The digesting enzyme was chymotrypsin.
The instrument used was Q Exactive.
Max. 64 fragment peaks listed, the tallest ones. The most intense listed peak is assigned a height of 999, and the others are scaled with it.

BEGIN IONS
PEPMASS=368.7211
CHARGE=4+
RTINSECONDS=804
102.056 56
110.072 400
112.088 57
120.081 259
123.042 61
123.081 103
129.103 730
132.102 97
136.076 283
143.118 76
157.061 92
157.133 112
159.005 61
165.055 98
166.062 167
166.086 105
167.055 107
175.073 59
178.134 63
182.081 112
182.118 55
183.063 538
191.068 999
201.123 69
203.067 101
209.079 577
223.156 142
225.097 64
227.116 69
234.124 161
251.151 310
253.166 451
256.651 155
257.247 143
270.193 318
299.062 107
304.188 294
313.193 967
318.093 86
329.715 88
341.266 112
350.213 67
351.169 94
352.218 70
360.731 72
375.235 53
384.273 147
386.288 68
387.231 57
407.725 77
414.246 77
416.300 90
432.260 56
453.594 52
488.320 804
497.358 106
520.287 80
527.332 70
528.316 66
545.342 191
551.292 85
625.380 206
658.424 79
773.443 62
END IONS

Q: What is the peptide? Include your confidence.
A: LRVKSDDLERKL - 99%

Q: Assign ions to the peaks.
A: E immonium at 102.06 | R-NH3 immonium at 112.09 | y1 at 132.10 | b2-NH3 at 253.17 | b2 at 270.19 | y5++ at 329.72 | a3 at 341.27 | b6++ at 350.21 | y6++ at 387.23 | b7++ at 407.73 | y3 at 416.30 | y11+++ at 453.59 | b4 at 497.36 | y4-H2O at 527.33 | y4-NH3 at 528.32 | y4 at 545.34 | y5 at 658.42 | y6 at 773.44

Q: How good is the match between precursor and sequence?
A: The calculated m/z comes out at 368.7202, for an error of +2.4 ppm.

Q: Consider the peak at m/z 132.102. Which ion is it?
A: mz=132.102; ion=y1; description=the last residue (L), charge 1+